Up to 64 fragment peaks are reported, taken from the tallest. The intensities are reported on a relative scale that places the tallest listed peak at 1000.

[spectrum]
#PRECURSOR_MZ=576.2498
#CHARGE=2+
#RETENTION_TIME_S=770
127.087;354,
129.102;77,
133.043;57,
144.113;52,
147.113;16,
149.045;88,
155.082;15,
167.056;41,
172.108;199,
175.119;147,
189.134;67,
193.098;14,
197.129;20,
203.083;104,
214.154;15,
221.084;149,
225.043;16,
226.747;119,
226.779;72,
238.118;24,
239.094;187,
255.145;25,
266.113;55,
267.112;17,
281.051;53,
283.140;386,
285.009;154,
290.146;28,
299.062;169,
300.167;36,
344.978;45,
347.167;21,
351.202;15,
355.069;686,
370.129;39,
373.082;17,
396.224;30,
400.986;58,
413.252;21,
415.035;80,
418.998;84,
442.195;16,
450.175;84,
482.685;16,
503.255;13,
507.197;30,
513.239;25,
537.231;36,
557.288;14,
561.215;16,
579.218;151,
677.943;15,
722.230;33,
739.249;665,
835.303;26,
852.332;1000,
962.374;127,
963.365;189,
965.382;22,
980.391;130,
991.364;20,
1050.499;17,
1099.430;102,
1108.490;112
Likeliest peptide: (+43.01)-KQIC(+57.02)EC(+57.02)DR
P(correct): 90%
Not ruled out: none found
Calculated mass: 1150.4859 Da
Precursor error: -0.8 ppm
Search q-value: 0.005
Order taken from the database: none
Peak annotations:
133.04 → Imm-C(cam)
144.11 → a1
172.11 → b1
175.12 → y1
283.14 → b2-NH3
290.15 → y2
300.17 → b2
370.13 → y5²⁺
396.22 → b3-NH3
413.25 → b3
450.18 → y3
561.22 → y4-H2O
579.22 → y4
722.23 → y5-NH3
739.25 → y5
835.30 → y6-NH3
852.33 → y6
962.37 → y7-H2O
963.37 → y7-NH3
980.39 → y7

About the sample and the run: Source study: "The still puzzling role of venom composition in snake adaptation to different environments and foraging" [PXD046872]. Conditions of this sample: material: venom (pooled per species); extract: in-solution tryptic digest (FASP); setting: wild-caught, Amazon rainforest. Digest: trypsin. Instrument used: Orbitrap Exploris 480.